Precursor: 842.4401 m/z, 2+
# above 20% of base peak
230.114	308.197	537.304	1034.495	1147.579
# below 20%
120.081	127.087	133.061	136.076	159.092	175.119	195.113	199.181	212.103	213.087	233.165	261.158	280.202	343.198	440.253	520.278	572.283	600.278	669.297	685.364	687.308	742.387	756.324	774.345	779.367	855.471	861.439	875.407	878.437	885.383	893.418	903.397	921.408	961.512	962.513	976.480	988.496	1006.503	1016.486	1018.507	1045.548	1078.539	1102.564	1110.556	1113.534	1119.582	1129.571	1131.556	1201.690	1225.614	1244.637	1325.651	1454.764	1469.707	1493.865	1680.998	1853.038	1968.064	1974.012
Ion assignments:
y5: 537.304
y2: 230.114
b10: 1147.579
b9: 1034.495
internal LPP: 308.197
b10-H2O: 1129.571
b8: 921.408
b9-H2O: 1016.486
y5-NH3: 520.278
a10: 1119.582
b8-H2O: 903.397
y2-NH3: 213.087
b5: 600.278
a9: 1006.503
b6: 687.308
b13: 1454.764
imm F: 120.081
a5: 572.283
b7: 774.345
a8: 893.418
imm Y: 136.076
b7-H2O: 756.324
y1: 133.061
y4: 440.253
b6-H2O: 669.297
y3: 343.198
b11: 1244.637
internal PP: 195.113
y2-H2O: 212.103
internal FL: 261.158
internal FL-CO: 233.165
Candidate: EYLGHSSFLLPPLPN
Probability: 99%
Theoretical neutral mass: 1682.8668 Da; Mass error: -0.7 ppm; Backbone bonds with an ion: 10 of 14; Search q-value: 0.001; Precursor neutral mass: 1682.866 Da; Specificity: one end was not made by the enzyme; Stretches of unproven order: E1-H5

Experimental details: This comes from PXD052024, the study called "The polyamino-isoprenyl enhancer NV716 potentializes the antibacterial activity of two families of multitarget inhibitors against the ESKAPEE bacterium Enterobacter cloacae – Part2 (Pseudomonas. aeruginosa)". In terms of species, the sample is from Pseudomonas aeruginosa BWHPSA046. Conditions of this sample: strain: PAO1; material: total cell lysate; extract: streptavidin enrichment of desthiobiotin-clicked proteins. Proteins were cut into peptides with trypsin. Spectrometer: Q Exactive Plus. Peaks come from MaxQuant's processed lists, in which most multiply charged fragments are given as 1+.